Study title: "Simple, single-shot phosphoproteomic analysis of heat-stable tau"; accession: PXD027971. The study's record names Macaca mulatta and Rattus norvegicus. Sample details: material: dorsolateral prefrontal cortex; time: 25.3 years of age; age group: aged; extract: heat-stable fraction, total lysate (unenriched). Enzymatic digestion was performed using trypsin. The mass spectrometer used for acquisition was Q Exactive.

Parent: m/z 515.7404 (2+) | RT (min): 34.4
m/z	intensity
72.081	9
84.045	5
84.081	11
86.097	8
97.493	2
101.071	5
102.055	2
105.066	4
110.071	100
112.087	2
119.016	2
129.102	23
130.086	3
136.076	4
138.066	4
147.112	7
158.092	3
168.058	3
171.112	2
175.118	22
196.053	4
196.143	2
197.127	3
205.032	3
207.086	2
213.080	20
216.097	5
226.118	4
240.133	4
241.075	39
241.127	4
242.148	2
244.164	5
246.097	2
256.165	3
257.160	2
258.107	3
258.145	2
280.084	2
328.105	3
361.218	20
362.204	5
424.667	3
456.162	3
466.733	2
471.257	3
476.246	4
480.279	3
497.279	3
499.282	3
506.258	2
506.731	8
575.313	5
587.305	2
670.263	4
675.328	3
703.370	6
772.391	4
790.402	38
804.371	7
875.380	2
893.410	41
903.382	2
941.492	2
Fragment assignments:
* 110.071 = H immonium
* 893.410 = y(8)
* 241.075 = b(2)
* 790.402 = y(7)
* 175.118 = y(1)
* 213.080 = a(2)
* 361.218 = y(3)
* 72.081 = V immonium
* 506.731 = parent-H2O++
* 703.370 = y(6)
* 575.313 = y(5)
* 84.045 = Q-NH3 immonium
* 101.071 = Q immonium
* 216.097 = internal-SQ
* 670.263 = b(6)
* 476.246 = y(4)
* 772.391 = y(7)-H2O
* 328.105 = b(3)
* 158.092 = y(1)-NH3
* 456.162 = b(4)
* 112.087 = R-NH3 immonium
* 257.160 = y(2)-NH3
Suggested sequence: HCSQVDSVR (high, 99%)
Molecular formula: C40H67N15O15S
Monoisotopic mass: 1029.4662 Da
Explained intensity: 68%
Backbone bonds with an ion: 7 of 8
Residues whose order the peaks leave open: S7-V8